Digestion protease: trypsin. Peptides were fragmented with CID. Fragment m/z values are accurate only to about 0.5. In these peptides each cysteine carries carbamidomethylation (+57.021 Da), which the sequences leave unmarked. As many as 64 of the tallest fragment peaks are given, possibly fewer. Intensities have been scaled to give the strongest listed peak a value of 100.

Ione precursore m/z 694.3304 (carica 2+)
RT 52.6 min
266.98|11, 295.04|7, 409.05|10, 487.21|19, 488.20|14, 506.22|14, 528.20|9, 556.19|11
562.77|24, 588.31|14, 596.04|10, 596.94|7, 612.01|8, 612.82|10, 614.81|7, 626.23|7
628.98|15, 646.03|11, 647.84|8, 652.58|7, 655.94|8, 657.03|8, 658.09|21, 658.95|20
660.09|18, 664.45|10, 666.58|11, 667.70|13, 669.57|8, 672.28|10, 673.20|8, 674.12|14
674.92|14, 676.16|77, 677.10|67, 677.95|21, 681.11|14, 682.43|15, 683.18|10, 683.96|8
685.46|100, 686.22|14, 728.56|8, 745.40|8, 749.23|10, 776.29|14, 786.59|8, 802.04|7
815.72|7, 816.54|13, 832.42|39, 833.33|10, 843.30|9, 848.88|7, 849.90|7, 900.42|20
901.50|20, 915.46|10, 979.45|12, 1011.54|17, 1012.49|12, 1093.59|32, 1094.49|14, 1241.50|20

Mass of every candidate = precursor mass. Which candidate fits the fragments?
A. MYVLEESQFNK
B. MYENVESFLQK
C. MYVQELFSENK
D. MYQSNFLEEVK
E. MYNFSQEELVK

E, sequence MYNFSQEELVK. The counts of b and y ions that match are 4 for A, 4 for B, 4 for C, 4 for D and 11 for E.

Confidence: 0.99
Ion assignments:
- a2, 266.98
- b2, 295.04
- b3, 409.05
- a4, 528.20
- b4, 556.19
- b5-NH3, 626.23
- y10^2, 628.98
- p-H2O^2, 685.46
- y6-NH3, 728.56
- y6, 745.40
- y7, 832.42
- y7 iso1, 833.33
- b7, 900.42
- y8, 979.45
- y9, 1093.59
- y9 iso1, 1094.49
- b10, 1241.50